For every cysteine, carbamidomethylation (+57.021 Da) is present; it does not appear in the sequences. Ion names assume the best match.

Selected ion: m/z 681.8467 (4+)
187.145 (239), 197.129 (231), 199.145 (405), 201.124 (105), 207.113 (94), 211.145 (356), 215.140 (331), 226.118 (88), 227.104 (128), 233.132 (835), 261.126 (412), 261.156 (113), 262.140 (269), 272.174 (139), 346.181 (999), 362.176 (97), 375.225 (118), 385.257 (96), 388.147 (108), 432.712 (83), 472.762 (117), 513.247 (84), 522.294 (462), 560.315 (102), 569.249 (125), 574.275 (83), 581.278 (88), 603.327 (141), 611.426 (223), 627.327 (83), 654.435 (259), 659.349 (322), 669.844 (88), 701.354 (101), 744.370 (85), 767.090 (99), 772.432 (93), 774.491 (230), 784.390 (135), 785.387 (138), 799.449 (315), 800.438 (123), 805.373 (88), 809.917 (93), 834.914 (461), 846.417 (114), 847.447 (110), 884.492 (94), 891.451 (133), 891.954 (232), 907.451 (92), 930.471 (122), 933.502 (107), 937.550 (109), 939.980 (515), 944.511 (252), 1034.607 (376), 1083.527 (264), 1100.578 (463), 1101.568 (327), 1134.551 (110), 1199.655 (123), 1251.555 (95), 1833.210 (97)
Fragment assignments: {"262.14": "y2", "375.23": "y3", "522.29": "y4", "659.35": "y5", "772.43": "y6", "1100.58": "y9", "1199.66": "y10", "784.39": "y13 2+", "834.91": "y14 2+", "891.45": "y15 2+", "939.98": "y16 2+", "199.15": "b2", "346.18": "b3", "560.32": "b5", "846.42": "b8", "362.18": "internal-M[+15.9949]IT", "388.15": "internal-TGDN", "513.25": "internal-HFID", "891.95": "y15 2+ 13C"}
Possible identities:
* VVM[+15.9949]ITGDNPLTACHVAQELHFIDK, 0.99
Elemental formula: C119H190N32O37S2 | Backbone bonds with an ion: 14 of 23 | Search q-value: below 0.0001 | Neutral mass: 2723.358 Da | Stretches of unproven order: I4-T5, G6-N8, A12-H14, A16-E18, D23-K24

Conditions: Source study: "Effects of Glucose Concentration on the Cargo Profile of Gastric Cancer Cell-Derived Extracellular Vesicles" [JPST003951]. The biological material was derived from Mus musculus. Sample details: strain: GAN-KP gastric cancer cells; material: extracellular vesicles from conditioned medium. Peptides were generated by digestion with trypsin. Acquisition instrument: Q Exactive.